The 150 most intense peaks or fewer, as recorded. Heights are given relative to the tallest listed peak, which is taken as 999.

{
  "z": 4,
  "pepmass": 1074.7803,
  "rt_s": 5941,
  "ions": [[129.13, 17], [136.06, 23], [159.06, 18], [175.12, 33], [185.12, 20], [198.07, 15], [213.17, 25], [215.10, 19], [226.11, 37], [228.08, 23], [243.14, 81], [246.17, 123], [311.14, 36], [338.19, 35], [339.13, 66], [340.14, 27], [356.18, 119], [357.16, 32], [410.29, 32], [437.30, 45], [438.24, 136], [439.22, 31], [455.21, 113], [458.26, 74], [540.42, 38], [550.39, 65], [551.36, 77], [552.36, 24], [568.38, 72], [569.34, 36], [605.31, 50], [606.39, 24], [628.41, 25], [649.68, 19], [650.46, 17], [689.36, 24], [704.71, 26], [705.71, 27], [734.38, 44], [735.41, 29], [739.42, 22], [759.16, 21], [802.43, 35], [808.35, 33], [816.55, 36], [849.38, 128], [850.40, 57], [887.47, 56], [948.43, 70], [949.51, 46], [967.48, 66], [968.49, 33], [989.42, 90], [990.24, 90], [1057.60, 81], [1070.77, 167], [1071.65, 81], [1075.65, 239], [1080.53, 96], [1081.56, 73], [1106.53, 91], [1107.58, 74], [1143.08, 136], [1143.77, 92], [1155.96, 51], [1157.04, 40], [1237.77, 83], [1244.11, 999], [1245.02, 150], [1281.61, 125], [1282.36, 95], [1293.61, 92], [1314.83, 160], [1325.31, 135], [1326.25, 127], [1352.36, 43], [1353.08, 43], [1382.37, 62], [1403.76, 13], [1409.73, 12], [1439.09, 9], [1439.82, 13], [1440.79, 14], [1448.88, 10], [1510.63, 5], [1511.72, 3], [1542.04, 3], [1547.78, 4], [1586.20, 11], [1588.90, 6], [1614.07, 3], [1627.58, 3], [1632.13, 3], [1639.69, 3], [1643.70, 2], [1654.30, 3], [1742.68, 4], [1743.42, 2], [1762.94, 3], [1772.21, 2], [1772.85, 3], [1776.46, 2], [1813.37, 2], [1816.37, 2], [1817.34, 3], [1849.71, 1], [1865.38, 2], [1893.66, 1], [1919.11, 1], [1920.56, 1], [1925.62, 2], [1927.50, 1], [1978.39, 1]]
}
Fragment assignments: 175.12 = y1 +R | 246.17 = y2 +A | 458.26 = y4 +PD | 605.31 = y5 +F | 734.38 = y6 +E | 849.38 = y7 +D | 948.43 = y8 +V | 1106.53 = y10 +SA | 1325.31 = y24(2+) | 1281.61 = y35(3+) | 243.14 = b2 +QN | 356.18 = b3 +I | 455.21 = b4 +V | 568.38 = b5 +L | 1237.77 = y34-H2O(3+) | 226.11 = b2-NH3 | 338.19 = b3-H2O | 339.13 = b3-NH3 | 437.30 = b4-H2O | 438.24 = b4-NH3 | 550.39 = b5-H2O | 551.36 = b5-NH3 | 540.42 = a5 | 357.16 = b3 13C | 439.22 = b4-NH3 13C | 552.36 = b5-NH3 13C | 569.34 = b5 13C | 606.39 = y5 13C | 850.40 = y7 13C | 949.51 = y8 13C
Plausible peptides:
#1 QNIVLPPDDKGELDLPLENLDLSKECDSVSAVDEFPDAR 90%
PTMs: none
Elemental formula: C185H295N47O68S
Cleavages seen: 13 of 38
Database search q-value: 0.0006
Source protein: OTU domain-containing protein 4 (Otud4, B2RRE7)
Residues: 873-911
Taxon: Mus musculus
Order taken from the database: Q1-N2, P6-L15, P16-V29, S30-A31, P36-D37

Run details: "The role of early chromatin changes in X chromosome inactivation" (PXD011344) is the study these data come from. Sample from Mus musculus. Experimental condition: strain: TX1072 female embryonic stem cell line or derived clone; material: embryonic stem cell nuclear extract; extract: anti-FLAG immunoprecipitation, on-bead digest. Proteins were digested with trypsin. Mass spectrometer Orbitrap Fusion, fragmentation HCD. MS2 resolution: low (0.5 m/z tolerance).